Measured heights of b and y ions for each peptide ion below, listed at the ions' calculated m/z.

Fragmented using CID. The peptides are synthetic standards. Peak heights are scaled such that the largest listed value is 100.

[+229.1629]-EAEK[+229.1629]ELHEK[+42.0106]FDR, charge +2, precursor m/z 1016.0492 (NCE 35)
290.15 1 y2
359.21 9 b1
430.25 5 b2
437.21 2 y3
558.28 1 y8(2+)
559.29 19 b3
579.84 2 b6(2+)
607.32 35 y4
648.37 18 b7(2+)
712.89 17 b8(2+)
736.36 31 y5
797.95 30 b9(2+)
801.43 12 y10(2+)
836.95 68 y11(2+)
871.48 12 b10(2+)
873.42 27 y6
916.55 19 b4
928.99 41 b11(2+)
986.51 100 y7
1045.59 34 b5
1115.55 10 y8
1158.68 22 b6
1295.74 16 b7
1424.78 21 b8
1472.81 12 y9
1594.88 4 b9
1601.85 2 y10
1672.89 6 y11
1741.95 3 b10
1856.98 45 b11

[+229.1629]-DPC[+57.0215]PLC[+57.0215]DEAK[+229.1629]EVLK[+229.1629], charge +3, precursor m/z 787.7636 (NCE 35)
345.20 27 b1
376.28 12 y1
442.25 1 b2
489.36 8 y2
537.87 6 y5(2+)
573.39 20 y6(2+)
588.43 10 y3
602.28 6 b3
637.91 48 y7(2+)
695.42 5 y8(2+)
699.33 2 b4
717.47 8 y4
775.44 4 y9(2+)
812.42 2 b5
822.91 10 b10(2+)
831.98 1 y10(2+)
880.51 25 y11(2+)
887.43 18 b11(2+)
936.97 13 b12(2+)
960.52 5 y12(2+)
972.45 1 b6
993.51 8 b13(2+)
1009.05 100 y13(2+)
1074.73 2 y5
1087.47 16 b7
1145.77 1 y6
1216.52 4 b8
1274.81 1 y7
1760.00 1 y11

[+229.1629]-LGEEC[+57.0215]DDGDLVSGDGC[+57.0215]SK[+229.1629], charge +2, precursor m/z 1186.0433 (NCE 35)
343.25 2 b1
376.28 4 y1
400.28 2 b2
463.31 5 y2
529.32 9 b3
623.34 3 y3
658.36 11 b4
680.36 83 y4
777.35 1 y13(2+)
795.39 5 y5
818.39 4 b5
852.41 14 y6
921.89 3 y15(2+)
933.42 47 b6
939.44 42 y7
1038.51 12 y8
1048.45 100 b7
1105.47 5 b8
1151.59 57 y9
1220.49 61 b9
1266.62 2 y10
1323.64 71 y11
1333.58 13 b10
1432.65 23 b11
1438.67 28 y12
1519.68 4 b12
1553.70 3 y13
1576.70 2 b13
1691.73 50 b14
1713.73 5 y14
1748.75 2 b15
1842.77 3 y15
1908.78 1 b16
1995.81 1 b17

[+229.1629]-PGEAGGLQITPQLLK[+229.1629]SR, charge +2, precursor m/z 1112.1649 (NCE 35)
513.29 29 b3
584.32 13 b4
586.37 2 y8(2+)
619.41 7 y3
641.35 13 b5
698.37 20 b6
732.49 11 y4
792.00 4 y12(2+)
811.45 24 b7
845.58 7 y5
856.03 13 y14(2+)
920.55 4 y15(2+)
939.51 51 b8
949.06 2 y16(2+)
973.64 5 y6
981.59 11 b15(2+)
1025.11 22 b16(2+)
1052.59 53 b9
1070.69 100 y7
1153.64 45 b10
1171.74 56 y8
1250.69 2 b11
1284.82 24 y9
1378.75 7 b12
1412.88 27 y10
1491.84 7 b13
1525.96 9 y11
1582.98 11 y12
1604.92 9 b14
1640.01 31 y13
1711.04 40 y14
1840.09 4 y15
1897.11 4 y16
1962.18 4 b15

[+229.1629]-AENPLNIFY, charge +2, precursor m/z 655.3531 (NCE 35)
329.15 56 y2
442.23 6 y3
544.29 10 b3
556.28 12 y4
754.43 8 b5
766.41 6 y6
868.47 28 b6
981.56 100 b7

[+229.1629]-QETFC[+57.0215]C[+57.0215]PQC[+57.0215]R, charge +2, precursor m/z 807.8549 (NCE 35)
335.15 3 y2
358.23 51 b1
463.21 4 y3
487.27 72 b2
514.20 4 y7(2+)
560.26 59 y4
564.72 18 y8(2+)
588.32 33 b3
720.29 48 y5
735.39 38 b4
880.32 27 y6
895.42 51 b5
1027.39 74 y7
1055.45 100 b6
1128.44 81 y8
1152.50 6 b7
1257.48 55 y9
1280.56 30 b8
1440.59 30 b9